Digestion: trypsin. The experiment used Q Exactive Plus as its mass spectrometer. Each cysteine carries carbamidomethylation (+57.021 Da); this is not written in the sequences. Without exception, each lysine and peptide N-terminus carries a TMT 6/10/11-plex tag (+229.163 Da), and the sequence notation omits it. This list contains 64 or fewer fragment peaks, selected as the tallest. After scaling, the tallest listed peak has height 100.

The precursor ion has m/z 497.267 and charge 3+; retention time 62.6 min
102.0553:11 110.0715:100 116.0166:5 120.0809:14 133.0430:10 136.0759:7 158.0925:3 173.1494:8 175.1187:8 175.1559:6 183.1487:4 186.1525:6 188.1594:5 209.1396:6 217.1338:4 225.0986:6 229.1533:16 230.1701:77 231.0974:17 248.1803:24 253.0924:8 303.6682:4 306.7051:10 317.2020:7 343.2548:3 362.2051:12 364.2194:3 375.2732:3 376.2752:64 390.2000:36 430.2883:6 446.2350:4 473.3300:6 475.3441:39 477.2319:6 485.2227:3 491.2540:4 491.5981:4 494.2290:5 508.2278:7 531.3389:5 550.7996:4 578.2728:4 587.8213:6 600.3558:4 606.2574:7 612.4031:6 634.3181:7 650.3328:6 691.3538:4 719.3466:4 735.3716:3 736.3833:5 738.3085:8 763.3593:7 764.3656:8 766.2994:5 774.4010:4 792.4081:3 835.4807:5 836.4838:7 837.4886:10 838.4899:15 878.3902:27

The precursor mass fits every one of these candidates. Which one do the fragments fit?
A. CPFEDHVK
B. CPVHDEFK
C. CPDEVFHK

The answer is A, CPFEDHVK.

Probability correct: 99%
Peak annotations: 376.2752 y(1) | 475.3441 y(2) | 612.4031 y(3) | 306.7051 y(3)^2+ | 364.2194 y(4)^2+ | 550.7996 y(7)^2+ | 390.2000 b(1) | 634.3181 b(3) | 763.3593 b(4) | 878.3902 b(5) | 508.2278 b(6)^2+ | 362.2051 a(1) | 735.3716 a(4) | 225.0986 int DH-CO | 253.0924 int DH | 102.0553 immonium E | 110.0715 immonium H | 120.0809 immonium F | 133.0430 immonium C(cam) | 230.1701 cleaved tag